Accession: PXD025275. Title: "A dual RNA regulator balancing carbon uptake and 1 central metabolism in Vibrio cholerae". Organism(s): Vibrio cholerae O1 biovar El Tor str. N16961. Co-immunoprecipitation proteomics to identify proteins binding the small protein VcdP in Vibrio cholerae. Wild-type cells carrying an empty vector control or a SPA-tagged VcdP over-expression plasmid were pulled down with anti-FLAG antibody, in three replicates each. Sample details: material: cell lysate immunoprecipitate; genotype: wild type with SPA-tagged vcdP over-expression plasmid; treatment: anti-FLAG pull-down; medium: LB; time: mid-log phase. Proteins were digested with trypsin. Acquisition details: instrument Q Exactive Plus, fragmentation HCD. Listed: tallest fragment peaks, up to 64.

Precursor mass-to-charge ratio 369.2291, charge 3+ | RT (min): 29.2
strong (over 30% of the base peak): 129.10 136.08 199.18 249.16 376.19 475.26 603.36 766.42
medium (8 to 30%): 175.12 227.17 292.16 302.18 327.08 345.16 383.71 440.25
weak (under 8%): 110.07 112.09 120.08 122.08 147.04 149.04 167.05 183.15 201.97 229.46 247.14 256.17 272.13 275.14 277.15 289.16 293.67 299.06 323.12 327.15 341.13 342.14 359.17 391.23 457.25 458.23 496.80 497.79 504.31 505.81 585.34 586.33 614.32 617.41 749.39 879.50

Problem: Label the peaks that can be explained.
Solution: 175.12 -> y(1) | 289.16 -> y(2) | 376.19 -> y(3) | 475.26 -> y(4) | 603.36 -> y(5) | 302.18 -> y(5)++ | 766.42 -> y(6) | 383.71 -> y(6)++ | 879.50 -> y(7) | 440.25 -> y(7)++ | 496.80 -> y(8)++ | 227.17 -> b(2) | 272.13 -> y(2)-NH3 | 359.17 -> y(3)-NH3 | 457.25 -> y(4)-H2O | 458.23 -> y(4)-NH3 | 585.34 -> y(5)-H2O | 586.33 -> y(5)-NH3 | 293.67 -> y(5)-NH3++ | 749.39 -> y(6)-NH3 | 199.18 -> a(2) | 249.16 -> internal-IY-CO | 277.15 -> internal-IY | 292.16 -> internal-YK | 391.23 -> internal-YKV | 504.31 -> internal-IYKV | 112.09 -> imm(R-NH3) | 136.08 -> imm(Y)

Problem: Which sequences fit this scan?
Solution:
- LLIYKVSNR | 0.99